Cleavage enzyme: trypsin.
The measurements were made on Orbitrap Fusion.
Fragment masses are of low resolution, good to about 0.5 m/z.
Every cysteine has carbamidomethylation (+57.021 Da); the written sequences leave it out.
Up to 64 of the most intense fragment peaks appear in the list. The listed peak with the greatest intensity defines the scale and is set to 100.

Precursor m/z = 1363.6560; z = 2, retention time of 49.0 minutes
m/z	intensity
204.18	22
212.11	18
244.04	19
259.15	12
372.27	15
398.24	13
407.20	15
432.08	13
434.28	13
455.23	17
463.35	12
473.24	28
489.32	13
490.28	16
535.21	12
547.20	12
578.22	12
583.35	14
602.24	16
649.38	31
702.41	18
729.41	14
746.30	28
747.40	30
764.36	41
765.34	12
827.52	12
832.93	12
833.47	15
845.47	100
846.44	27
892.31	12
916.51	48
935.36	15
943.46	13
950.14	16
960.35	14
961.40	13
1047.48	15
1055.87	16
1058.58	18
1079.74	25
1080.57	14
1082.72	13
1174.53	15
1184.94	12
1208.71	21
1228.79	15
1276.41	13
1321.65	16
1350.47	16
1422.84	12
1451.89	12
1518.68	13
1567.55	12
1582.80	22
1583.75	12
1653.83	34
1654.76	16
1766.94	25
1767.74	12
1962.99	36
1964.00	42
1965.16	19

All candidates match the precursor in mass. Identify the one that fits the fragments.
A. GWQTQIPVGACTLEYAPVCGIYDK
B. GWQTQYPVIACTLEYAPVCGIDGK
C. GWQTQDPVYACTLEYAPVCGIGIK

B, which is GWQTQYPVIACTLEYAPVCGIDGK. The number of matched b and y ions is 4 for A, 21 for B and 4 for C.

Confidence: 0.99
Peak assignments: y2 204.18 | b2 244.04 | b3 372.27 | b4-H2O 455.23 | b4 473.24 | y5 489.32 | b5-H2O 583.35 | y6 649.38 | b6-H2O 746.30 | b6-NH3 747.40 | b6 764.36 | b6 iso1 765.34 | y15 2+ or y8-H2O 827.52 | a7 833.47 | y8 845.47 | y8 iso1 846.44 | y9 916.51 | b8-NH3 943.46 | y10 1079.74 | y10 iso1 1080.57 | y11 1208.71 | y12 1321.65 | y13 1422.84 | b13 1518.68 | y14 1582.80 | y14 iso1 1583.75 | y15 1653.83 | y15 iso1 1654.76 | y16 1766.94 | y16 iso1 1767.74 | y18 1962.99 | y18 iso1 1964.00